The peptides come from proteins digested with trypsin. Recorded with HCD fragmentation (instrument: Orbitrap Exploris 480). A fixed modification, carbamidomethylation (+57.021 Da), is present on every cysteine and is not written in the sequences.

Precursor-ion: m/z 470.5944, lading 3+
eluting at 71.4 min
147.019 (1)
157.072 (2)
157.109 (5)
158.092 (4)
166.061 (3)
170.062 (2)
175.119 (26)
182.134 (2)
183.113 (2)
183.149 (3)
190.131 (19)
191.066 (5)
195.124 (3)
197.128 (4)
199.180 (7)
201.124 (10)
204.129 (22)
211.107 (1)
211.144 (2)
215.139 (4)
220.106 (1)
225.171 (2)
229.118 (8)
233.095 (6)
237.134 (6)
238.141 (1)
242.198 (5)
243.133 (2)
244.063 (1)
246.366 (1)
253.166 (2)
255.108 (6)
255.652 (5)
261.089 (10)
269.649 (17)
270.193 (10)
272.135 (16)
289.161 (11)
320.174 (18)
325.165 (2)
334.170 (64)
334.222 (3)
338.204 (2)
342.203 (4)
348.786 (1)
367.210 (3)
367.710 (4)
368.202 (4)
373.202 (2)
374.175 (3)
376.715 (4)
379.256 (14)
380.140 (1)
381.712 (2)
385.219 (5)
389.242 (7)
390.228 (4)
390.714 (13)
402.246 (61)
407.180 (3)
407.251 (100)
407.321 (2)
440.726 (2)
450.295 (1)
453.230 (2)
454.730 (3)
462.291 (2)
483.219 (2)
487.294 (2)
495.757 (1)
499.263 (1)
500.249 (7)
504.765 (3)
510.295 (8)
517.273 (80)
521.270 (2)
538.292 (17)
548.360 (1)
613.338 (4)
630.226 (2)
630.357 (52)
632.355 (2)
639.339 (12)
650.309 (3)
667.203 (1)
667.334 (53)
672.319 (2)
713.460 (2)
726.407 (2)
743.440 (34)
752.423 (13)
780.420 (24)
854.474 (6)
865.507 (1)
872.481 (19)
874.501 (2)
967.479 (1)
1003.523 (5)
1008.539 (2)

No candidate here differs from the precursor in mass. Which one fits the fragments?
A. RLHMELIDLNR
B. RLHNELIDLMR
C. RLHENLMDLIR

It is A, RLHMELIDLNR. b and y ions matched: 18 for A, 5 for B and 5 for C.

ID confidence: confident
Peak annotations:
  157.11 y1-H2O
  158.09 y1-NH3
  175.12 y1
  195.12 b3-H2O 2+
  201.12 int ID-CO
  204.13 b3 2+
  215.14 int EL-CO
  229.12 int ID
  233.10 int ME-CO
  242.20 a2
  243.13 int EL
  253.17 b2-NH3
  261.09 int ME
  269.65 b4 2+
  270.19 b2
  272.14 y2-NH3
  289.16 y2
  325.17 b5-H2O 2+
  334.17 b5 2+
  342.20 int LID
  374.18 int MEL
  379.26 a3
  385.22 y3-NH3
  389.24 b3-H2O
  390.23 b3-NH3
  390.71 b6 2+
  402.25 y3
  407.25 b3
  499.26 y4-H2O
  500.25 y4-NH3
  504.77 b8 2+
  510.30 a4
  517.27 y4
  521.27 b4-NH3
  538.29 b4
  630.36 y5
  639.34 a5
  650.31 b5-NH3
  667.33 b5
  726.41 y6-NH3
  743.44 y6
  752.42 a6
  780.42 b6
  854.47 y7-H2O
  872.48 y7
  1003.52 y8